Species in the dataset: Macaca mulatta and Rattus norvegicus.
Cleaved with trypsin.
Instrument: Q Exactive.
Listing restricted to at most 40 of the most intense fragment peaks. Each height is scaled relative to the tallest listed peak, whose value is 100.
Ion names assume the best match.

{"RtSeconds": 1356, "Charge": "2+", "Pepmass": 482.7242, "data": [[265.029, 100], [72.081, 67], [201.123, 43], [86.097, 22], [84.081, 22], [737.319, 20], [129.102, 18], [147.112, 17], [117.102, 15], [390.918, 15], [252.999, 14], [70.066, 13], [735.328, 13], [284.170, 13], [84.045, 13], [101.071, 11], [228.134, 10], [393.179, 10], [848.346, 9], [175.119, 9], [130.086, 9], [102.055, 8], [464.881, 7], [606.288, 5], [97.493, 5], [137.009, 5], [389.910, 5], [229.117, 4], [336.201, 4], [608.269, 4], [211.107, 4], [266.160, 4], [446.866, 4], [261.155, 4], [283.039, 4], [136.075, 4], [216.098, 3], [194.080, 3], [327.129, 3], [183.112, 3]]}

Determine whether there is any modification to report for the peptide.
None to report.

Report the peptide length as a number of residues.
Number of residues: 8.

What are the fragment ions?
  72.081 immonium V
  84.045 immonium E-H2O
  84.081 immonium K-NH3
  101.071 immonium Q
  102.055 immonium E
  129.102 y1-H2O
  130.086 y1-NH3
  147.112 y1
  211.107 b2-NH3
  228.134 b2
  393.179 y3
  608.269 y5
  848.346 y7-NH3

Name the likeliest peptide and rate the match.
VQESQMDK 95%

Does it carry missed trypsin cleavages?
Zero missed sites.